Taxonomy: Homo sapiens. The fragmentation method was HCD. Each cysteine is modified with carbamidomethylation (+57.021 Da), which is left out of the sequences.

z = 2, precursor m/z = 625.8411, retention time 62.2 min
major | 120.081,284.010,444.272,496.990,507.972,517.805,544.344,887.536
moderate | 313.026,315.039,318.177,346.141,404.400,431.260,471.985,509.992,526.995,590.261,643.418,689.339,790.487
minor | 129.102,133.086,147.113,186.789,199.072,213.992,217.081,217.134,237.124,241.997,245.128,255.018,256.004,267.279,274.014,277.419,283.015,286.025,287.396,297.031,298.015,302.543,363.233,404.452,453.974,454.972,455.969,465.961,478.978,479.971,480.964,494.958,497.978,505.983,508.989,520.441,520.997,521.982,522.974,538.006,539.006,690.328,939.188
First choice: ESFPFVILGNK
Probability correct: 99%
PTMs: none
Chemical formula: C60H91N13O16
Explained intensity: 51%
Cleavages seen: 8 of 10
Protein's organism: Homo sapiens
Measured neutral mass: 1249.668 Da
Order taken from the database: E1-S2, G9-N10
Explained peaks: y1 +K (147.113), y3 +GN (318.177), y4 +L (431.260), y5 +I (544.344), y6 +V (643.418), y7 +F (790.487), y8 +P (887.536), y8^2 (444.272), y9^2 +F (517.805), b2 +ES (217.081), y1-H2O (129.102), b2-H2O (199.072), b3-H2O (346.141), b5-H2O (590.261), b6-H2O (689.339), internal FP-CO (217.134), internal FP (245.128), imm F (120.081)